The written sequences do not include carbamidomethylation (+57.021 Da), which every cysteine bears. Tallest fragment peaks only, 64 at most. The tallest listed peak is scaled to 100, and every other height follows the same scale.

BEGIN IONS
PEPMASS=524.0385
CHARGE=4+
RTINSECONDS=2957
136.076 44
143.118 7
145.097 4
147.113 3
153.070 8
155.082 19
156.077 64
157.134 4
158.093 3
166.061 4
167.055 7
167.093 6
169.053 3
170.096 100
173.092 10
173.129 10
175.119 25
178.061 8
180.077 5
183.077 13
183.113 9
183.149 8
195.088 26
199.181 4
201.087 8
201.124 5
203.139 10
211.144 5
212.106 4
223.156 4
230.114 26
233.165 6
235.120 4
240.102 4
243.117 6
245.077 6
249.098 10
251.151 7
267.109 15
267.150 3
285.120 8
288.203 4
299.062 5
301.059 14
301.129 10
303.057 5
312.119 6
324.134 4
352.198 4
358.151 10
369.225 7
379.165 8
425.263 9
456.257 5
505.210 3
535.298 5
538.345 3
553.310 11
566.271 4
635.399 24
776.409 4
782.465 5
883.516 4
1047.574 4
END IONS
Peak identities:
y1	175.119
y2	288.203
y3	425.263
y4	538.345
y5	635.399
y6	782.465
y7	883.516
b2	201.124
y1-NH3	158.093
b2-H2O	183.113
a2	173.129
int PPHFS	566.271
immonium Y	136.076
Interpretation: VTAPPHFSPLYTFPIHIR
Posterior probability: 0.99
Elemental formula: C102H149N25O23
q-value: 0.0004
From protein: Chondroitin sulfate proteoglycan 4 (CSPG4, F6T201)

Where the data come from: Sample origin: Equus caballus. Experimental condition: material: synovial fluid; health: osteochondrosis; extract: ProteoMiner low-abundance protein enrichment, on-bead tryptic digest. The digestion used trypsin. The instrument used was Q Exactive.